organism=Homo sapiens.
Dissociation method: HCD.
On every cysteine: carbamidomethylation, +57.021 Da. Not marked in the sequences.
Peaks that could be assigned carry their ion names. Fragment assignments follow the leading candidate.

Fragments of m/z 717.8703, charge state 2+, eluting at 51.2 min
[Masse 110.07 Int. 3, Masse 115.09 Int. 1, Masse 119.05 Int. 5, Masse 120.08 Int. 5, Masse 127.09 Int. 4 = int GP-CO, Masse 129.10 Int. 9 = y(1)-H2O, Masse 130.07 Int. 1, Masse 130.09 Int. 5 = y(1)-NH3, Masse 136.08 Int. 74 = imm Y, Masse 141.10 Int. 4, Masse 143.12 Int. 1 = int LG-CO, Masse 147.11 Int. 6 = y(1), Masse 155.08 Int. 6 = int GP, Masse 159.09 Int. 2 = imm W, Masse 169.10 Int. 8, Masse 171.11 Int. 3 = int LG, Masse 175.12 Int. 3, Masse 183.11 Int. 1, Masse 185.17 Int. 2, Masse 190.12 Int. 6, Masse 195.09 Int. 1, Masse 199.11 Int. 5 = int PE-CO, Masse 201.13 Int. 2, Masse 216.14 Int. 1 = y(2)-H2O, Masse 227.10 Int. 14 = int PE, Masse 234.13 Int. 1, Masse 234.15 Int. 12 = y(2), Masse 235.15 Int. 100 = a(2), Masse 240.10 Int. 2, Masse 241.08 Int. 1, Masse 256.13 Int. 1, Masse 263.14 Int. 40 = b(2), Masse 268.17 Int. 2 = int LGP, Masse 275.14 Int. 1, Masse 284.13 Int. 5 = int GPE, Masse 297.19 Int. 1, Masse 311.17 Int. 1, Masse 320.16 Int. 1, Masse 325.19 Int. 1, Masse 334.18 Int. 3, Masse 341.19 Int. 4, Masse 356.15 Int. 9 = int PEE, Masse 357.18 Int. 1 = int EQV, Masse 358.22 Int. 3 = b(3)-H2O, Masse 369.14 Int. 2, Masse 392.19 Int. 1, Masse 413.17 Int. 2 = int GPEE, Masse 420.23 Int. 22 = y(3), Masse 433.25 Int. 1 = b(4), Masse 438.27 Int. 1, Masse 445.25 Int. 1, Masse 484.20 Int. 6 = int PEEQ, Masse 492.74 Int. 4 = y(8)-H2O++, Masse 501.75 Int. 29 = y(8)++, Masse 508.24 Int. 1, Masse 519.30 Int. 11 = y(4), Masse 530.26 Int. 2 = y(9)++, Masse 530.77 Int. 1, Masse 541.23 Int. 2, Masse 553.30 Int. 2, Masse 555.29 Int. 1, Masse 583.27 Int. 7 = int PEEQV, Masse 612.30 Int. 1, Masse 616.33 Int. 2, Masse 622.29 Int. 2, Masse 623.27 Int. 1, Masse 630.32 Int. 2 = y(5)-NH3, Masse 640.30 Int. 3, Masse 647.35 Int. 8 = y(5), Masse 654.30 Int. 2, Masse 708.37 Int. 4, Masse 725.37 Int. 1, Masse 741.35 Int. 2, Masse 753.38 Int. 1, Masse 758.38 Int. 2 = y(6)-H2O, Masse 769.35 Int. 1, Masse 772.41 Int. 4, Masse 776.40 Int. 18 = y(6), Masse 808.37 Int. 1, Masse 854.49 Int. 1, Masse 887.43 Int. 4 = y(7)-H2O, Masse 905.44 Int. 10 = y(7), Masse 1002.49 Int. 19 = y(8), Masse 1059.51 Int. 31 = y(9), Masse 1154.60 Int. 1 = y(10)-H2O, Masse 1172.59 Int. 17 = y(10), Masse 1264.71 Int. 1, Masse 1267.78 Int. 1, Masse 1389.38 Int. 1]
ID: YVLGPEEQVWSK
ID confidence: 99%
Elemental formula: C67H99N15O20
Calculated mass: 1433.7191 Da
Error: +4.9 ppm
Explained intensity: 83%
Cleavages seen: 10 of 11
From protein: Kelch-like protein 34 (KLHL34, Q8N239)
Protein positions: 497-508
Taxon: Homo sapiens
Order not fixed by the main ion series: Y1-V2